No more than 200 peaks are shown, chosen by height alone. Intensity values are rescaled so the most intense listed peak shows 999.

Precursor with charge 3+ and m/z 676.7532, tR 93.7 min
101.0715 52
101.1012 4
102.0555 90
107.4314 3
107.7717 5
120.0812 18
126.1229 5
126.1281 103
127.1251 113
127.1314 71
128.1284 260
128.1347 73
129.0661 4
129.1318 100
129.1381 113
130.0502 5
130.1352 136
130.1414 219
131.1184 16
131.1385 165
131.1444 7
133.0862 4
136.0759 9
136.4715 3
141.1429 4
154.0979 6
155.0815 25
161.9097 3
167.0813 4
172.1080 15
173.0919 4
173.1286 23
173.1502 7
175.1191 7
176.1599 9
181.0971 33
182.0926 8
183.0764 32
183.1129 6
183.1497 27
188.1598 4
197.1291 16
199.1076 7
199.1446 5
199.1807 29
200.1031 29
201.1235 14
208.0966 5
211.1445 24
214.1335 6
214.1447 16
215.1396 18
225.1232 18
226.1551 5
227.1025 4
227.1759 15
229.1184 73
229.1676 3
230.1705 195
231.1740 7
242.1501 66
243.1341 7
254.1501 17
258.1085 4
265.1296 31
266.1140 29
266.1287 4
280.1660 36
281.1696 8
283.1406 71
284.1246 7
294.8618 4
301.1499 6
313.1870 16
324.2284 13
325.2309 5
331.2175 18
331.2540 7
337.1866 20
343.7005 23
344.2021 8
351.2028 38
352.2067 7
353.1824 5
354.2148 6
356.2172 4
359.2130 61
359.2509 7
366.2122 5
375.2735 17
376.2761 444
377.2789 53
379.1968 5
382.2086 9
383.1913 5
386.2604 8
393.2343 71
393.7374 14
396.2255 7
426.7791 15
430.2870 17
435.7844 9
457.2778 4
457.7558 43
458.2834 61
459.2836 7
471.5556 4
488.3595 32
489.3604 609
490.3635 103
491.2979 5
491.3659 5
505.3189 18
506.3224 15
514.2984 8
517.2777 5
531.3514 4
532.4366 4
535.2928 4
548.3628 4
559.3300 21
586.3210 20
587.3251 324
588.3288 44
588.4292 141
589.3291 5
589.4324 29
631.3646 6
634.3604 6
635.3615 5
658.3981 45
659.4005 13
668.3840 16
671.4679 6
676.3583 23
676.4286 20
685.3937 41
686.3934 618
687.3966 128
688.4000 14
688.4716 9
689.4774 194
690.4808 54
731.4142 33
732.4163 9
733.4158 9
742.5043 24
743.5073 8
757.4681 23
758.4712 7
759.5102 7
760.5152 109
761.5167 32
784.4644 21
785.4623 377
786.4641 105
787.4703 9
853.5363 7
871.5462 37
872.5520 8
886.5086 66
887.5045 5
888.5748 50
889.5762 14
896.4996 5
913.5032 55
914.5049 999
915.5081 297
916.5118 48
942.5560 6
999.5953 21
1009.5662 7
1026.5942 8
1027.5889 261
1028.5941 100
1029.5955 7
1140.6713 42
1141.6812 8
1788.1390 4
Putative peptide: [+229.1629]-EVEVVEIIQATVIK[+229.1629] (99%)
Mods: a TMT 6/10/11-plex tag on the N-terminus and a TMT 6/10/11-plex tag on K14; Cleavages seen: 13 of 13; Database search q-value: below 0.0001; Species: Mus musculus; Precursor neutral mass: 2027.238 Da; Order not fixed by the main ion series: none
Fragment ions: 914.50 = b6 | 686.39 = b4 | 489.36 = y2 | 376.28 = y1 | 785.46 = b5 | 587.33 = b3 | 915.51 = b6 M+1 | 1027.59 = b7 | 128.13 = reporter ion | 130.14 = reporter ion | 230.17 = intact tag | 689.48 = y4 | 131.14 = reporter ion | 588.43 = y3 | 130.14 = reporter ion | 687.40 = b4 M+1 | 129.14 = reporter ion | 127.13 = reporter ion | 760.52 = y5 | 786.46 = b5 M+1 | 126.13 = reporter ion | 490.36 = y2 M+1 | 1028.59 = b7 M+1 | 129.13 = reporter ion | 102.06 = imm. E | 229.12 = internal VE | 128.13 = reporter ion | 283.14 = internal QAT-H2O | 127.13 = reporter ion | 242.15 = internal IQ | 886.51 = a6 | 458.28 = b2 | 359.21 = b1 | 690.48 = y4 M+1 | 377.28 = y1 M+1 | 101.07 = imm. Q | 888.57 = y6 | 916.51 = b6 M+2 | 658.40 = a4 | 588.33 = b3 M+1 | 1140.67 = b8 | 871.55 = y6-NH3 | 761.52 = y5 M+1 | 589.43 = y3 M+1 | 199.18 = internal II-CO | 200.10 = internal QA | 155.08 = internal AT-H2O | 742.50 = y5-H2O | 757.47 = a5 | 173.13 = internal TV-CO | 559.33 = a3 | 999.60 = a7 | 215.14 = internal EI-CO | 331.22 = a1 | 225.12 = internal EI-H2O | 430.29 = a2 | 668.38 = b4-H2O | 313.19 = internal IQA | 172.11 = internal QA-CO | 227.18 = internal II | 201.12 = internal TV | 889.58 = y6 M+1 | 688.40 = b4 M+2 | 659.40 = a4 M+1 | 435.78 = y6-H2O²⁺ | 787.47 = b5 M+2 | 1141.68 = b8 M+1 | 872.55 = y6-NH3 M+1 | 743.51 = y5-H2O M+1 | 359.25 = y1-NH3 | 131.14 = reporter ion | 758.47 = a5 M+1 | 459.28 = b2 M+1 | 231.17 = intact tag M+1 | 243.13 = internal EI | 1029.60 = b7 M+2 | 671.47 = y4-H2O | 183.11 = internal TV-H2O | 301.15 = internal QAT | 199.14 = internal VV | 491.37 = y2 M+2 | 887.50 = a6 M+1 | 589.33 = b3 M+2 | 896.50 = b6-H2O | 126.12 = reporter ion | 356.22 = internal EII | 173.09 = internal AT

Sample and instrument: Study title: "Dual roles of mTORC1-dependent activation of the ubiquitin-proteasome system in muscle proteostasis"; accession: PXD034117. The sample was taken from Mus musculus. Sample conditions: material: skeletal muscle. The digestion used trypsin. The spectra were recorded on Q Exactive HF.